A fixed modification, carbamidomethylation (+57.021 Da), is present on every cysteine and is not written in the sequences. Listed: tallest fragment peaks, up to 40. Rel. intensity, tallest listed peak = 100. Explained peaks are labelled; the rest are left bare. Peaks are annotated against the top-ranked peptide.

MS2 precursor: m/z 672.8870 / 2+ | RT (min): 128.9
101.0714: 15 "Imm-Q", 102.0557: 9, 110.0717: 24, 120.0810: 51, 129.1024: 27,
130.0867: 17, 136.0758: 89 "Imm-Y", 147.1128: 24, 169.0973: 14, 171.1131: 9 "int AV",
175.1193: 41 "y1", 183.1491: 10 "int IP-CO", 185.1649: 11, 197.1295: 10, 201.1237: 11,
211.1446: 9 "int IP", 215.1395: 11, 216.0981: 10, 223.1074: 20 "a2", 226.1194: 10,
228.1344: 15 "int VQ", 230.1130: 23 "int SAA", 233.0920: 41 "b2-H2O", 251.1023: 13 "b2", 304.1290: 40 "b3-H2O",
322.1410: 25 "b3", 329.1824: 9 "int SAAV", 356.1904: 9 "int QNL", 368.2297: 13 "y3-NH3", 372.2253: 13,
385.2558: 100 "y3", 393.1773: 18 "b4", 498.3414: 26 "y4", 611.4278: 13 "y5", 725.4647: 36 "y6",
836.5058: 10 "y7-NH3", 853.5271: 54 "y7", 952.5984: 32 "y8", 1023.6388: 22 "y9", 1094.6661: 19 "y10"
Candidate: YSAAVQNLIPLR (prob. 99%)
PTMs: none
Calculated monoisotopic mass: 1343.7561 Da
Precursor error: +2.5 ppm
Explained intensity: 75%
Cleavages seen: 9 of 11
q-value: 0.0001
Protein: Multidrug resistance-associated protein 5 (mrp-5, G5EE72)
Protein positions: 46-57
Measured neutral mass: 1343.759 Da
Order not fixed by the main ion series: Y1-S2, P10-L11

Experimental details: Species in the dataset: Caenorhabditis elegans and Homo sapiens. Protease used: trypsin. Measured on Q Exactive HF (HCD).